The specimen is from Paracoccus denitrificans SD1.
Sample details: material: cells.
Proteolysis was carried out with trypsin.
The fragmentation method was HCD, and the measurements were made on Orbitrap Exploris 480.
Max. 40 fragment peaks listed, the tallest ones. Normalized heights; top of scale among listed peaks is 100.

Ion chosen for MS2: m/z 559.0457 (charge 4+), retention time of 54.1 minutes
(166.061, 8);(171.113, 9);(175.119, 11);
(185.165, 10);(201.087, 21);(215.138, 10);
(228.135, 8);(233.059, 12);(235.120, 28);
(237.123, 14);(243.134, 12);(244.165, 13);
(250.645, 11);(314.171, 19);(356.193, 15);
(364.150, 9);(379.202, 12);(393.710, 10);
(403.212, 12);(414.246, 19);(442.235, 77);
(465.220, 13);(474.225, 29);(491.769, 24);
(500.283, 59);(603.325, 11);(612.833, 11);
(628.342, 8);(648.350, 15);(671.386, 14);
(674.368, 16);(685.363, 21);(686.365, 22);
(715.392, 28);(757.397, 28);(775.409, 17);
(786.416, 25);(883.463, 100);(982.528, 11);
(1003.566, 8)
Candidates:
* PHPSIAATYAEIVPDEKPAAR | 99%
Mods: none; Molecular formula: C100H157N27O31; Theoretical neutral mass: 2232.1539 Da; Precursor mass error: -0.1 ppm; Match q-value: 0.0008; Source protein: HemY domain protein (Pden_1995, A1B3J3); Measured neutral mass: 2232.154 Da; Residues whose order the peaks leave open: P1-H2, P3-A6, E11-I12, E16-K17, P18-A20
Matched peaks:
175.119: y(1) +R
414.246: y(4) +PAA
671.386: y(6) +EK
786.416: y(7) +D
393.710: y(7)++
883.463: y(8) +P
442.235: y(8)++
982.528: y(9) +V
491.769: y(9)++
612.833: y(11)++ +EI
648.350: y(12)++ +A
235.120: b(2) +PH
603.325: b(6)
674.368: b(7) +A
775.409: b(8) +T
757.397: b(8)-H2O
379.202: b(8)-H2O++
201.087: internal AE
215.138: internal EI-CO
243.134: internal EI
314.171: internal AEI
364.150: internal YAE